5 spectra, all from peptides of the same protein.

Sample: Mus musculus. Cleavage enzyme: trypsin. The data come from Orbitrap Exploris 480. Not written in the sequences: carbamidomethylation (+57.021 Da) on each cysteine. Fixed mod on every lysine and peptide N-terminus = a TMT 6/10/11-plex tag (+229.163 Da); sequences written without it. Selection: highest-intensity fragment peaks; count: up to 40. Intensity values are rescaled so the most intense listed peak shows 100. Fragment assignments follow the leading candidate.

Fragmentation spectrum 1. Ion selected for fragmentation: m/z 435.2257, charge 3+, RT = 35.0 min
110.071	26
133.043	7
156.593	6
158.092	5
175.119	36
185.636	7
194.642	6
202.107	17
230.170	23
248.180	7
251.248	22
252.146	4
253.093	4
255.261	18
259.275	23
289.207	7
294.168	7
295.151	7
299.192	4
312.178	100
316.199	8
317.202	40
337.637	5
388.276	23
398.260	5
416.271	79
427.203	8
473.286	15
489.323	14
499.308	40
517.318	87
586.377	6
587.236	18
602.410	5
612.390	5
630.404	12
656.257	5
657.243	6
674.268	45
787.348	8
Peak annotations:
| m/z | ion |
|---|---|
| 312.178 | y2 |
| 517.318 | b3 |
| 416.271 | b2 |
| 674.268 | y5 |
| 499.308 | b3-H2O |
| 317.202 | b1 |
| 175.119 | y1 |
| 110.071 | immonium H |
| 388.276 | a2 |
| 230.170 | tag ion |
| 587.236 | y4 |
| 489.323 | a3 |
| 630.404 | b4 |
| 427.203 | y3 |
| 787.348 | y6 |
| 295.151 | y2-NH3 |
| 289.207 | a1 |
| 133.043 | immonium C(cam) |
| 294.168 | y2-H2O |
| 156.593 | y2 2+ |
| 657.243 | y5-NH3 |
| 656.257 | y5-H2O |
| 158.092 | y1-NH3 |
| 337.637 | y5 2+ |
| 602.410 | a4 |
| 612.390 | b4-H2O |
| 398.260 | b2-H2O |
| 253.093 | int(DH) |
Best hit: SVTLSCDHR
Reliability: very strong, 99%
Other possibilities: -

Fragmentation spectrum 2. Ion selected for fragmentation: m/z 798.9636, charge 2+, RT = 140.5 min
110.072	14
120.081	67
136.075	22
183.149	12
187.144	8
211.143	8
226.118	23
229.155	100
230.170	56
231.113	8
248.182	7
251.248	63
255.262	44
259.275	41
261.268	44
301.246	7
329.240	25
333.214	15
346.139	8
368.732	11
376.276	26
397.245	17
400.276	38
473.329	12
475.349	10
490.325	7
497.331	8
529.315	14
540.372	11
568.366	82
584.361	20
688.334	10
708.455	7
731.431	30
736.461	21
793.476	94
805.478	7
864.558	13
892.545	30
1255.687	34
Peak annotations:
| m/z | ion |
|---|---|
| 229.155 | y2 |
| 793.476 | b7 |
| 568.366 | b4 |
| 120.081 | immonium F |
| 230.170 | tag ion |
| 400.276 | b2 |
| 1255.687 | b11 |
| 892.545 | b8 |
| 329.240 | b1 |
| 226.118 | int(PAG) |
| 736.461 | b6 |
| 540.372 | a4 |
| 497.331 | b3 |
| 211.143 | y2-H2O |
| 301.246 | a1 |
Best hit: VAPAPAGVFTDIPI
Reliability: very strong, 99%
Other possibilities: -

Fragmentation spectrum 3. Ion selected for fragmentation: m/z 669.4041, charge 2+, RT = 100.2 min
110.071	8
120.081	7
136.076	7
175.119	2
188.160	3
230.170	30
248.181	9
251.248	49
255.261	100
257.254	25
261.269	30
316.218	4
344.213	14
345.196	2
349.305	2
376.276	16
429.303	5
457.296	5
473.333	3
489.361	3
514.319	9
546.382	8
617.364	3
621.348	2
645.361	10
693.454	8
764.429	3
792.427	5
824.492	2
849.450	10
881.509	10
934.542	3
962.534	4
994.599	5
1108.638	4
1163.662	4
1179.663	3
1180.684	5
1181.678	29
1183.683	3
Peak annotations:
| m/z | ion |
|---|---|
| 230.170 | tag ion |
| 376.276 | y1 |
| 344.213 | b1 |
| 849.450 | b6 |
| 881.509 | y6 |
| 645.361 | b4 |
| 514.319 | b3 |
| 693.454 | y4 |
| 546.382 | y3 |
| 120.081 | immonium F |
| 792.427 | b5 |
| 457.296 | b2 |
| 429.303 | a2 |
| 994.599 | y7 |
| 316.218 | a1 |
| 962.534 | b7 |
| 489.361 | y2 |
| 617.364 | a4 |
| 764.429 | a5 |
| 934.542 | a7 |
| 824.492 | y5 |
Best hit: NLGMFGIK
Reliability: very strong, 99%
Other possibilities: -

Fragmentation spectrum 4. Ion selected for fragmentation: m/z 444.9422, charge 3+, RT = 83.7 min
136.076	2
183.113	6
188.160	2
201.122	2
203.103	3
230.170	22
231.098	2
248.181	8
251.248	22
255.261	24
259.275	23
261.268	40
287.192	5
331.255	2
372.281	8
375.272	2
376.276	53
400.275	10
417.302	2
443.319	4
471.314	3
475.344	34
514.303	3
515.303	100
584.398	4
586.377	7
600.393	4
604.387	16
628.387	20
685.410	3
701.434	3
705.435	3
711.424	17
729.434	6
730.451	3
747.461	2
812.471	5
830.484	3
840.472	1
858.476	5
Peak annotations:
| m/z | ion |
|---|---|
| 515.303 | b3 |
| 376.276 | y1 |
| 475.344 | y2 |
| 230.170 | tag ion |
| 628.387 | b4 |
| 711.424 | b5-H2O |
| 604.387 | y3 |
| 400.275 | b2 |
| 372.281 | a2 |
| 586.377 | y3-H2O |
| 729.434 | b5 |
| 858.476 | b6 |
| 287.192 | b1 |
| 600.393 | a4 |
| 203.103 | int(TQ(deam)-CO) |
| 701.434 | a5 |
| 705.435 | y4 |
| 830.484 | a6 |
| 231.098 | int(TQ(deam)) |
| 840.472 | b6-H2O |
Best hit: GIDLTQ(deam)VK
Reliability: very strong, 99%
Other possibilities: -

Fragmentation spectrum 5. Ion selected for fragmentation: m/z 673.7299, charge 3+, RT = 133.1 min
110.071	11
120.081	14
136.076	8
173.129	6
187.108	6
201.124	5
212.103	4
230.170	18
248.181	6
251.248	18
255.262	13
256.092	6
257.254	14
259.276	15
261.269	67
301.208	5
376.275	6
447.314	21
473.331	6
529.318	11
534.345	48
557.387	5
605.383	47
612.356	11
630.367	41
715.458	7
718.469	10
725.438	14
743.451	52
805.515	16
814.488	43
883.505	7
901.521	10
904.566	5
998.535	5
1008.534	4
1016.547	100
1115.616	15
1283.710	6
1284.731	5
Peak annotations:
| m/z | ion |
|---|---|
| 1016.547 | b8 |
| 743.451 | b5 |
| 534.345 | y3 |
| 605.383 | y4 |
| 814.488 | b6 |
| 630.367 | b4 |
| 447.314 | y2 |
| 230.170 | tag ion |
| 1115.616 | b9 |
| 725.438 | b5-H2O |
| 612.356 | b4-H2O |
| 529.318 | b3 |
| 901.521 | b7 |
| 718.469 | y5 |
| 883.505 | b7-H2O |
| 715.458 | a5 |
| 1283.710 | b11-H2O |
| 173.129 | int(SL-CO) |
| 187.108 | int(VS) |
| 201.124 | int(SL) |
| 998.535 | b8-H2O |
| 904.566 | y7 |
Best hit: GLETIASDVVSLASKA
Reliability: very strong, 99%
Other possibilities: -

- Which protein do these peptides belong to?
  Dihydrolipoyllysine-residue acetyltransferase component of pyruvate dehydrogenase complex, mitochondrial (Dlat, Q8BMF4).

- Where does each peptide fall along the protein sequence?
  GIDLTQVK (364-371), VAPAPAGVFTDIPI (407-420), GLETIASDVVSLASKA (528-543), NLGMFGIK (562-569), SVTLSCDHR (608-616).

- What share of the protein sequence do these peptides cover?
  Together they cover 55 out of 642 residues (9%).